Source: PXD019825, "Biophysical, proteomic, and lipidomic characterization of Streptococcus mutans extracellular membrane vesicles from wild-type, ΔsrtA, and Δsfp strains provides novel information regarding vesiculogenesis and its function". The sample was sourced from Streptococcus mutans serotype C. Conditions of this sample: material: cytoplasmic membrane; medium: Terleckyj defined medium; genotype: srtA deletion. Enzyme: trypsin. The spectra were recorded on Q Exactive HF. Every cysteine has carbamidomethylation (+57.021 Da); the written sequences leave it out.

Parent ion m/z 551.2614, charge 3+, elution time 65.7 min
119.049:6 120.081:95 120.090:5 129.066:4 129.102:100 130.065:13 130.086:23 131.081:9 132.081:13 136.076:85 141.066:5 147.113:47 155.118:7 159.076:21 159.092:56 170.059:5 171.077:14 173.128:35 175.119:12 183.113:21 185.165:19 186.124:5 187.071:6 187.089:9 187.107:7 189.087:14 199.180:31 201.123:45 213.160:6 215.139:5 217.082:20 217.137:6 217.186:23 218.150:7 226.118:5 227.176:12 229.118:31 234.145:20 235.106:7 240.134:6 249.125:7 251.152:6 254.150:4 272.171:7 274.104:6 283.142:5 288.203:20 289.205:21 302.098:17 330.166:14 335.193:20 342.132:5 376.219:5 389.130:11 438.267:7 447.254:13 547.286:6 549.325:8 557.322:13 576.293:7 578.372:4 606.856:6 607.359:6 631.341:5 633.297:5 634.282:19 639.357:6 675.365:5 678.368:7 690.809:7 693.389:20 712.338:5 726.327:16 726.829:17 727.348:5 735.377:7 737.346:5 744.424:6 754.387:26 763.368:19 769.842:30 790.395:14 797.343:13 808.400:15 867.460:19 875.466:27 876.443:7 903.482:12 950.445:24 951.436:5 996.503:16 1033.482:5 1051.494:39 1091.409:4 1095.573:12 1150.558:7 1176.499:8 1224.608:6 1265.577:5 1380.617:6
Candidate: LSADDVTSYETITSK with a sodium ion in place of a proton (+21.982 Da) (unlocalised)
Conf.: fairly confident, 90%
Close rivals: -
Protein match: Maltose/maltodextrin ABC transporter, sugar-binding protein MalX (malX, Q8DT28)
Observed mass: 1650.762 Da
Interpreted peaks: 129.102 y1-H2O; 130.086 y1-NH3; 136.076 Y immonium; 147.113 y1; 159.092 y3-H2O++; 173.128 a2; 183.113 b2-H2O; 201.123 b2; 234.145 y2; 254.150 b3-H2O; 274.104 int. SAD; 302.098 int. ADD; 335.193 y3; 389.130 int. SADD; 549.325 y5; 633.297 y11++; 690.809 y12++; 726.327 y13++; 726.829 y13++ isotope; 769.842 y14++; 950.445 y8; 1033.482 y9-H2O; 1051.494 y9; 1150.558 y10; 1265.577 y11; 1380.617 y12